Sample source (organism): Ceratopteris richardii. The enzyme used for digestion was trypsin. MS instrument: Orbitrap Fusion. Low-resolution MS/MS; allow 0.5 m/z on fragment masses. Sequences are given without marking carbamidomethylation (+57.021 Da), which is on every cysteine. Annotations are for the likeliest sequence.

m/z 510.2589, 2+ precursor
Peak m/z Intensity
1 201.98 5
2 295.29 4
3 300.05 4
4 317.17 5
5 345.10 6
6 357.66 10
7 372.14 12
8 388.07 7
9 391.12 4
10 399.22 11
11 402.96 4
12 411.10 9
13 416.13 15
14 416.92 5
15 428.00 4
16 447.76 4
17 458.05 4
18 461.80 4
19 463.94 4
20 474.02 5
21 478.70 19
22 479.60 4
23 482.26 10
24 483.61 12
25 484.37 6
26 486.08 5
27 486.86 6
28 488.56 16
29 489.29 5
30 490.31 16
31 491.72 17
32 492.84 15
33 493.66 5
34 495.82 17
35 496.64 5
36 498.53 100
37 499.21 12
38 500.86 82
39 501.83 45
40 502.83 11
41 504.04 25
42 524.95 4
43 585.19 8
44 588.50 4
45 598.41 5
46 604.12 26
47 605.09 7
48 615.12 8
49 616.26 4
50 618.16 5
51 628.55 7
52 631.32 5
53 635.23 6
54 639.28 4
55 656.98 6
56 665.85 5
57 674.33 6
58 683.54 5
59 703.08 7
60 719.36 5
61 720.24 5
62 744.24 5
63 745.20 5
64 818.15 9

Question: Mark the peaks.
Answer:
345.10,y3
818.15,y8
201.98,b2
486.08,y5-NH3
388.07,a4
416.13,y4 or b4
604.12,y6 or b6
500.86,parent-H2O 2+

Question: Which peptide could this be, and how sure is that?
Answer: {"NSDVTSAGIR": "almost certain"}

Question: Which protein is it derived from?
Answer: Lipoxygenase (KP509_07G087700, A0A8T2UK21), residues 252 to 261.

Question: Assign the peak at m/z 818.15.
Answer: At m/z 818.15 the ion is y8, which denotes the last 8 residues (DVTSAGIR), charge 1+.

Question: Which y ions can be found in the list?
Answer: y3 and y8.